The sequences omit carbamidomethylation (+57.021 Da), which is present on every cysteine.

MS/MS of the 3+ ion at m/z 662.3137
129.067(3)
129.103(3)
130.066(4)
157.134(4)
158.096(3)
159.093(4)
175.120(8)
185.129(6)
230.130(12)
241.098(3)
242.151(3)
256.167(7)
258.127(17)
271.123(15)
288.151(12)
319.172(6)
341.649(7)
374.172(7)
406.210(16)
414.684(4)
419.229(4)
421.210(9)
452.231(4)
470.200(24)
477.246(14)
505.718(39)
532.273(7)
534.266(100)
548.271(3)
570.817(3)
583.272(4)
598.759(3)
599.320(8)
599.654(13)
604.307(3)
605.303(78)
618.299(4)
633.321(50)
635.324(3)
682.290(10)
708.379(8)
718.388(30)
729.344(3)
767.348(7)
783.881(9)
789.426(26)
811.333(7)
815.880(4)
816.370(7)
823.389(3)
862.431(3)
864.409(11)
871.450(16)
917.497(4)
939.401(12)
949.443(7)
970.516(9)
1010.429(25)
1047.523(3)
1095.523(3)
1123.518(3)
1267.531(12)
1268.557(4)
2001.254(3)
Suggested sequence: WAPPPEGGM[Oxidation]EQALAGASSGR, 0.99
Bond coverage: 13 of 19
Neutral mass: 1983.919 Da
Order not shown by the fragments: W1-A2, P5-M9, S18-G19
Assignments: 129.07 [AG internal], 157.13 [AL-CO internal], 159.09 [imm W], 175.12 [y1+], 185.13 [AL internal], 230.13 [a2+], 242.15 [LAG internal], 256.17 [ALA internal], 258.13 [b2+], 319.17 [y3+], 406.21 [y4+], 421.21 [PPPE internal], 452.23 [b4+], 477.25 [y5+], 534.27 [y6+], 605.30 [y7+], 718.39 [y8+], 767.35 [y16++], 783.88 [y17-CH4SO++], 789.43 [y9+], 815.88 [y17++], 864.41 [y18++], 917.50 [y10+], 939.40 [b9+], 1267.53 [b12+]

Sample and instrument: Material from Homo sapiens was analysed. How were the ions fragmented? By HCD.